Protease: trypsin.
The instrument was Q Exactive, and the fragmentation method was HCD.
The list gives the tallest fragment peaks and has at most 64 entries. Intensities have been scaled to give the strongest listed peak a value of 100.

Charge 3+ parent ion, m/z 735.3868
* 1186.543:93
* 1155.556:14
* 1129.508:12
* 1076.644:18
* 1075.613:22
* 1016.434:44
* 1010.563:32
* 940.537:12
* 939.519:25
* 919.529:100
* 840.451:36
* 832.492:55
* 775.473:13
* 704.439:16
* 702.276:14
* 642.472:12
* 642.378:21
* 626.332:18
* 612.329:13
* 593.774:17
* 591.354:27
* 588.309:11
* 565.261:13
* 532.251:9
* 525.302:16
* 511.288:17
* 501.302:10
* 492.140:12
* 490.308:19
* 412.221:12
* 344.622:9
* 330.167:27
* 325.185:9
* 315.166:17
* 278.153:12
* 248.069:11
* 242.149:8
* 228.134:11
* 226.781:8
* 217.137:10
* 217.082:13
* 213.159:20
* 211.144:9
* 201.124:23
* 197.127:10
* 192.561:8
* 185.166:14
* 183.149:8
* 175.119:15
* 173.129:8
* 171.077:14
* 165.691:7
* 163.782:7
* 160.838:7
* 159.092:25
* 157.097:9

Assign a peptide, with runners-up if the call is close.
* KGEPISC(cam)EDLGVSGALTVLMK 0.99

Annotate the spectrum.
* 919.529 = y9
* 1186.543 = b11
* 832.492 = y8
* 1016.434 = b9
* 591.354 = y5
* 201.124 = internal IS
* 1075.613 = y11
* 213.159 = internal VL
* 490.308 = y4
* 593.774 = b11^2
* 315.166 = b3
* 525.302 = b5
* 704.439 = y6
* 702.276 = internal PISC(cam)ED
* 185.166 = internal VL-28
* 565.261 = b10^2
* 775.473 = y7
* 612.329 = b6
* 1129.508 = b10
* 278.153 = y2
* 412.221 = b4
* 492.140 = internal SC(cam)ED
* 248.069 = internal SC(cam)
* 157.097 = internal GV
* 211.144 = internal PI
* 242.149 = internal GAL
* 183.149 = internal PI-28
* 173.129 = internal IS-28